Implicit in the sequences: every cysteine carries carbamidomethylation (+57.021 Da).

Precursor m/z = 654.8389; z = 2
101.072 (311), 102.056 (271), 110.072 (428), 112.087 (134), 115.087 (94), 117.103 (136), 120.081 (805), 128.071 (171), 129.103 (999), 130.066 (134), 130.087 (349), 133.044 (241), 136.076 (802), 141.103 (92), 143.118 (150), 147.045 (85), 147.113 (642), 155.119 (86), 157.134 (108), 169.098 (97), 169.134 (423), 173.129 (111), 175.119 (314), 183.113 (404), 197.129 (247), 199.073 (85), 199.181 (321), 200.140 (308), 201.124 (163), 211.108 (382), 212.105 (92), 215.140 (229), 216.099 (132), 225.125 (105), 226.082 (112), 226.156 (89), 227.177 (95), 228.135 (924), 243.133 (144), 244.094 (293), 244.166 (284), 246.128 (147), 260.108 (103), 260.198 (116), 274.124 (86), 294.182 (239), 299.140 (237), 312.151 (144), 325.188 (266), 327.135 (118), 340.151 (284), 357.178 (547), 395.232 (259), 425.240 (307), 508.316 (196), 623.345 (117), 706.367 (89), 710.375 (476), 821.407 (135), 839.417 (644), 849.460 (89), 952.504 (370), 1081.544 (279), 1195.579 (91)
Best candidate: LNELESDLTFK - 99%
PTMs: none
Formula: C58H93N13O21
Calculated monoisotopic mass: 1307.6609 Da
Mass error: +1.8 ppm
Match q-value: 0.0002
Taxon: Homo sapiens
Observed mass: 1307.663 Da
Peak labels: imm E (102.056) | imm F (120.081) | y1-H2O (129.103) | y1-NH3 (130.087) | y1 (147.113) | int. LT-H2O (197.129) | a2 (200.140) | b2-NH3 (211.108) | int. LT (215.140) | int. NE-CO (216.099) | int. EL-H2O (225.125) | int. NE-H2O (226.082) | b2 (228.135) | int. EL (243.133) | int. NE (244.094) | y2 (294.182) | b3-NH3 (340.151) | b3 (357.178) | y3 (395.232) | y4 (508.316) | y5 (623.345) | y6 (710.375) | y7-H2O (821.407) | y7 (839.417) | y8 (952.504) | y9 (1081.544) | y10 (1195.579)

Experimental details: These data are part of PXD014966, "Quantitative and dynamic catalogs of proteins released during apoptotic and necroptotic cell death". The origin of the sample is Homo sapiens. The sample: time: 1 h; method: label-free. Proteolysis was carried out with trypsin. The spectra were recorded with HCD fragmentation.